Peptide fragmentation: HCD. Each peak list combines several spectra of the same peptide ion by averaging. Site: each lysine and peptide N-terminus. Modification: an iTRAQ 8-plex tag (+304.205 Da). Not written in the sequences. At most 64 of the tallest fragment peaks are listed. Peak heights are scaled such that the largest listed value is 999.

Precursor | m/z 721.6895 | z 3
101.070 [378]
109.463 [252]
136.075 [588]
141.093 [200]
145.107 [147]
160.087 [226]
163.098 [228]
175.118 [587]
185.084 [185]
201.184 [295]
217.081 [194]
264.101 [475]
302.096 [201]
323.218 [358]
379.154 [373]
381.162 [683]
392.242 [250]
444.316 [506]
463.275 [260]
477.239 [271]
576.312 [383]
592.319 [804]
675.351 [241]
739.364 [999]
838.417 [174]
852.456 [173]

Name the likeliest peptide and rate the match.
SAEM[Oxidation]VTDEGAIYVTSNR
Certainty: secure, 99%

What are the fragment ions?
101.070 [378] [?]
109.463 [252] [?]
136.075 [588] [imm Y]
141.093 [200] [?]
145.107 [147] [?]
160.087 [226] [?]
163.098 [228] [?]
175.118 [587] [y1+]
185.084 [185] [?]
201.184 [295] [?]
217.081 [194] [int. TD]
264.101 [475] [?]
302.096 [201] [int. DEG]
323.218 [358] [?]
379.154 [373] [?]
381.162 [683] [?]
392.242 [250] [b1+]
444.316 [506] [?]
463.275 [260] [b2+]
477.239 [271] [y4+]
576.312 [383] [y5+]
592.319 [804] [b3+]
675.351 [241] [b4-CH4SO+]
739.364 [999] [b4+]
838.417 [174] [b5+]
852.456 [173] [y7+]

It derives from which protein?
Photosystem II stability/assembly factor HCF136, chloroplastic (HCF136, O82660), residues 199 to 215.